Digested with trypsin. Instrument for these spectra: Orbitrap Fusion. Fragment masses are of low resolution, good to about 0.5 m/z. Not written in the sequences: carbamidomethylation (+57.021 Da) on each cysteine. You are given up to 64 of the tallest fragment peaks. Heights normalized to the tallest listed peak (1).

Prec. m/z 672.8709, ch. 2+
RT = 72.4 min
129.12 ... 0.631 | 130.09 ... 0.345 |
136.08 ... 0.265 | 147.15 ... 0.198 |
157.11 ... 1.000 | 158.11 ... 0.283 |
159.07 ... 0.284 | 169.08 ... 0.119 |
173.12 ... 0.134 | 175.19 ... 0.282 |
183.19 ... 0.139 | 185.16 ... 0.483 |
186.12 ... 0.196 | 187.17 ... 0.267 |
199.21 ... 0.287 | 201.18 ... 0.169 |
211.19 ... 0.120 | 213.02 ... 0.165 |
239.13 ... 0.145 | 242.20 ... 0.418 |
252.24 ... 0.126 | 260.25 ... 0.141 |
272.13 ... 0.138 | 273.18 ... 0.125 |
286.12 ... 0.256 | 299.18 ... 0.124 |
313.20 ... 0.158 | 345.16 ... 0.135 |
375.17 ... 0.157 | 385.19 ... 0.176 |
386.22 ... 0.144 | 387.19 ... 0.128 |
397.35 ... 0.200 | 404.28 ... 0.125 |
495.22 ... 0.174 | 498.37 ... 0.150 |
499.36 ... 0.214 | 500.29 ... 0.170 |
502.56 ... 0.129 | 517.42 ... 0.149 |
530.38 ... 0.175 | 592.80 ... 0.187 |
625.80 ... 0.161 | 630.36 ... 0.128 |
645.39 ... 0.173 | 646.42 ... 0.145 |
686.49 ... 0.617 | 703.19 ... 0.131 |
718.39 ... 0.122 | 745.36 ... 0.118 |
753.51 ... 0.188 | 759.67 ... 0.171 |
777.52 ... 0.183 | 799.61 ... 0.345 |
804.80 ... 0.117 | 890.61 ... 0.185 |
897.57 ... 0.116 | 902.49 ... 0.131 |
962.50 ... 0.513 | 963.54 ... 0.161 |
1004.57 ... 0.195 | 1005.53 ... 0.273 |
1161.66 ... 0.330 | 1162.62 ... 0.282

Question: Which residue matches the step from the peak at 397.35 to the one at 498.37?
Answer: Peak-to-peak difference 101.02; matches threonine (T), residue mass 101.05.

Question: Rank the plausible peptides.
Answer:
1. AIGVDLMFTHIK (prob. 99%)

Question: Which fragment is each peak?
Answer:
y1 147.15
y2 260.25
y3 397.35
y4 498.37
y5 645.39
y8 1004.57
b2 185.16
b3 242.20
y1-H2O 129.12
a2 157.11
a4 313.20

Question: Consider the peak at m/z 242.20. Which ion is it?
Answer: The ion at m/z 242.20 is b3, corresponding to the first 3 residues (AIG), charge 1+.

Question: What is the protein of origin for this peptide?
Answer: Arginine--tRNA ligase (argS, Q9X5M0), residues 228 to 239.